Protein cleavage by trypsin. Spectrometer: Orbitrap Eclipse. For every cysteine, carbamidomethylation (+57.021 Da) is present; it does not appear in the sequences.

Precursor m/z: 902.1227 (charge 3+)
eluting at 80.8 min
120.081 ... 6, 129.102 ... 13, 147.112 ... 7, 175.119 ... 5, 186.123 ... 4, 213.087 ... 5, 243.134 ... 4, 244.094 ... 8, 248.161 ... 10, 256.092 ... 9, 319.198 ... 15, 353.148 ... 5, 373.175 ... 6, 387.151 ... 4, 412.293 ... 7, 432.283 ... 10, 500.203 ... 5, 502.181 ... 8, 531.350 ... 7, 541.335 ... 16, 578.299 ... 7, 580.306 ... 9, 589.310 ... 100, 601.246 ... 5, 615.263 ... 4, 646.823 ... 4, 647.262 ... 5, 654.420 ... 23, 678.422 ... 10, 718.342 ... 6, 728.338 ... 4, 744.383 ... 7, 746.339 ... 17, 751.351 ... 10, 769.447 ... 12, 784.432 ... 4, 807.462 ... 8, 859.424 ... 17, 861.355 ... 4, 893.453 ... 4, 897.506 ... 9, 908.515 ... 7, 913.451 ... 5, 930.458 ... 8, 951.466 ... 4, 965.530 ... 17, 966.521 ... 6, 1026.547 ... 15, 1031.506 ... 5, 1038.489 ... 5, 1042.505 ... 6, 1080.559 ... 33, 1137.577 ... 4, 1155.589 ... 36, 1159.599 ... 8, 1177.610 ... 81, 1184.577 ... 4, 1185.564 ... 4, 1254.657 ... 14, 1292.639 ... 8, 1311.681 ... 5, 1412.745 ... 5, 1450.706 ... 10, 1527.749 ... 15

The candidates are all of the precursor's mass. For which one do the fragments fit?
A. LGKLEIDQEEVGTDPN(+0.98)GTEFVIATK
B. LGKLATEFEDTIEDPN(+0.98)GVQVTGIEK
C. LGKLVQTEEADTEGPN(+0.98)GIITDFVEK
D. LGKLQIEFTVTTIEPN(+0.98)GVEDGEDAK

Answer: A
Matched b and y ions: 26 for A, 2 for B, 2 for C and 2 for D.

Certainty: confident, 99%
Annotation: y1 147.112 | y2 248.161 | y3 319.198 | y4 432.283 | y5 531.350 | y6 678.422 | y7 807.462 | y8 908.515 | y9 965.530 | y10 1080.559 | y11 1177.610 | y11(2+) 589.310 | y12 1292.639 | y12(2+) 646.823 | y14 1450.706 | b4 412.293 | b5 541.335 | b6 654.420 | b7 769.447 | b8 897.506 | b9 1026.547 | b10 1155.589 | b10(2+) 578.299 | b11 1254.657 | b12 1311.681 | b14 1527.749 | y1-18 129.102 | y11-18 1159.599 | y11-18(2+) 580.306 | b10-18 1137.577 | b22-18(2+) 1184.577 | GK internal 186.123 | DP internal 213.087 | LE internal 243.134 | DQ internal 244.094 | VGTD internal 373.175 | QEE internal 387.151 | DQEE internal 502.181 | imm F 120.081